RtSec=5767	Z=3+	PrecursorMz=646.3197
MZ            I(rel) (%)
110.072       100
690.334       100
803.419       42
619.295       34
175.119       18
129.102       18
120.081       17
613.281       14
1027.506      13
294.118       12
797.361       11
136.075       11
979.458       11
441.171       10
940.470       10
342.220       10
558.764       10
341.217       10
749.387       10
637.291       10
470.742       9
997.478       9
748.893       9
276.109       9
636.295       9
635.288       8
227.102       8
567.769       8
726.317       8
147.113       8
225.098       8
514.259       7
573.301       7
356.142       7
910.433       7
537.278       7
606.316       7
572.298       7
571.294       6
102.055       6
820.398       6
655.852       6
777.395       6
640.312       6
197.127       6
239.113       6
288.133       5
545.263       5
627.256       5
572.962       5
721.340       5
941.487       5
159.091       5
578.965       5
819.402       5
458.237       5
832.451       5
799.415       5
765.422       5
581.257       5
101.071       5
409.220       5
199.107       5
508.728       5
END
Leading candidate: S[Formyl]SHTWVALSHIAGLC[Carbamidomethyl]NR
Match confidence: unlikely, 25%
Not ruled out: SS[Formyl]HTWVALSHIAGLC[Carbamidomethyl]NR, unlikely, 25%; [Formyl]-SSHTWVALSHIAGLC[Carbamidomethyl]NR, unlikely, 20%; SSHT[Formyl]WVALSHIAGLC[Carbamidomethyl]NR, unlikely, 10%
Organism: Mus musculus; Observed mass: 1935.937 Da
Marked peaks for the leading candidate: 175.12 y1 | 225.10 y3 2+ | 619.30 y5 | 690.33 y6 | 803.42 y7 | 940.47 y8 | 470.74 y8 2+ | 1027.51 y9 | 514.26 y9 2+ | 606.32 y11 2+ | 655.85 y12 2+ | 748.89 y13 2+ | 799.42 y14 2+ | 578.97 y15 3+ | 441.17 b4 | 627.26 b5 | 726.32 b6 | 797.36 b7 | 910.43 b8 | 997.48 b9 | 567.77 b10 2+ | 979.46 b9-H2O | 558.76 b10-H2O 2+ | 640.31 parent-H2O 3+ | 239.11 internal-HT | 288.13 internal-TW | 409.22 internal-ALSH | 458.24 internal-TWVA | 110.07 imm H | 159.09 imm W

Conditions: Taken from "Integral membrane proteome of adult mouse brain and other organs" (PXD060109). Organism: Mus musculus. Sample details: genotype: wild type; material: forebrain; extract: integral membrane fraction (carbonate-extracted); time: adult. The enzyme used for digestion was trypsin.